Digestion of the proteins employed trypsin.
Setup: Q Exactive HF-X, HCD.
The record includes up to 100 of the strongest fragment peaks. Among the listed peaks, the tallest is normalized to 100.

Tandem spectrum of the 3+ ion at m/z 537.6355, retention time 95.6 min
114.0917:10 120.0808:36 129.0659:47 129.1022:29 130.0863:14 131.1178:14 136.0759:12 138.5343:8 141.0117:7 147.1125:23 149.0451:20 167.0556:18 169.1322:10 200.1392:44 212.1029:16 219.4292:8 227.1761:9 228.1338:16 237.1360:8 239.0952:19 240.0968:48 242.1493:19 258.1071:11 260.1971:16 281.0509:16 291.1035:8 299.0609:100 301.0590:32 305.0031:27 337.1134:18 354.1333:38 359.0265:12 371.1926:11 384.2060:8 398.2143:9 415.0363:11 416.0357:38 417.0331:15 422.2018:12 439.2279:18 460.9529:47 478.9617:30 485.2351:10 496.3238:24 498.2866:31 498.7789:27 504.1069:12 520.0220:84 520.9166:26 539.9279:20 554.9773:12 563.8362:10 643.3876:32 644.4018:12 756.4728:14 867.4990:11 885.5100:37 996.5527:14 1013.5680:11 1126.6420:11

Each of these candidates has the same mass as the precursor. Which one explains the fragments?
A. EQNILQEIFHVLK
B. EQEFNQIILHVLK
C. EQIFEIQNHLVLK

A, EQNILQEIFHVLK. b and y ions with a match: 11 for A, 4 for B and 4 for C.

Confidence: 0.99
Fragment annotation: y1 (147.1125); y2 (260.1971); y4 (496.3238); y5 (643.3876); y6 (756.4728); y7 (885.5100); y8 (1013.5680); y9 (1126.6420); y9++ (563.8362); b2 (258.1071); b4 (485.2351); y1-H2O (129.1022); y1-NH3 (130.0863); y7-H2O (867.4990); y8-NH3 (996.5527); y8-H2O++ (498.2866); y8-NH3++ (498.7789); b2-H2O (240.0968); b3-H2O (354.1333); LQE internal (371.1926); IFH internal (398.2143); imm(F) (120.0808)